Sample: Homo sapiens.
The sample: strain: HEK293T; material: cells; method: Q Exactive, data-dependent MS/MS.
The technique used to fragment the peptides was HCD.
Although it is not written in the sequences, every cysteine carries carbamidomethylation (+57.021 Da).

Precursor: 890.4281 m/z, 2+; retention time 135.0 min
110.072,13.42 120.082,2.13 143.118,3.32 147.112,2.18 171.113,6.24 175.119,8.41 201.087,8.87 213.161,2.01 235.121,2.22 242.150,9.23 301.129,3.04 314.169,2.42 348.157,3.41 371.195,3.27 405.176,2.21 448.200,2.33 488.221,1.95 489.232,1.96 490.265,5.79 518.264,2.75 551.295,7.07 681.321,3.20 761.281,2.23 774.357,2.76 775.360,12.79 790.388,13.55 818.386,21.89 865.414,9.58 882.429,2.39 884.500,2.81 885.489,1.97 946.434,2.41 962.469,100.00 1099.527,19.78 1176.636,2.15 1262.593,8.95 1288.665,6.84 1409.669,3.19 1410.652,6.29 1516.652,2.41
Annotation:
immonium H	110.072
immonium F	120.082
a2	143.118
b2	171.113
y1	175.119
int(AE)	201.087
int(HP)	235.121
b3	242.150
int(YH)	301.129
int(LAE)	314.169
int(AEF)	348.157
b4	371.195
int(FYH)	448.200
a5	490.265
b5	518.264
y4	551.295
b6	681.321
y6-H2O	790.388
b7	818.386
y7	865.414
y8	962.469
y9	1099.527
y10	1262.593
y11	1409.669
Peptide matches: {"GLAEFYHPGQEYNVR": "99%"}
Precursor mass error: +2.3 ppm
Matched intensity: 83%
Observed mass: 1778.842 Da
Order not fixed by the main ion series: G1-L2, G9-E11, Y12-V14